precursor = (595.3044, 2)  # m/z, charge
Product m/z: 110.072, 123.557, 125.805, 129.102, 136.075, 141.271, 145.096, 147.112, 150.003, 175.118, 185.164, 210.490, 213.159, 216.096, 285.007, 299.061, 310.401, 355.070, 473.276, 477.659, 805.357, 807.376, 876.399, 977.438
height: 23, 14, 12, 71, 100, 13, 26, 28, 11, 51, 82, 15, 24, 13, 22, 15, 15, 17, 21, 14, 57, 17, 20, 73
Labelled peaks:
175.118	y1 +R
473.276	y4 +NAI
805.357	y7 +GC(+57.02)D
876.399	y8 +A
977.438	y9 +T
213.159	b2 +LV
185.164	a2
Top hit: LVTAGC(+57.02)DNAIR - 99%
Chemical formula: C48H84N16O17S
Calculated mass: 1188.5921 Da
Mass error: +1.8 ppm
Intensity explained: 44%
Backbone bonds with an ion: 5 of 10
Protein match: Uncharacterized protein (Sec13, B7FQT0)
Residues: 197-207
Neutral mass: 1188.594 Da
Order taken from the database: L1-V2, G5-D7, N8-I10

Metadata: Sample: Phaeodactylum tricornutum. The sample: strain: Pt1 CCMP2561; material: cells; time: 7 days. The digestion used trypsin. Setup: Q Exactive HF, HCD.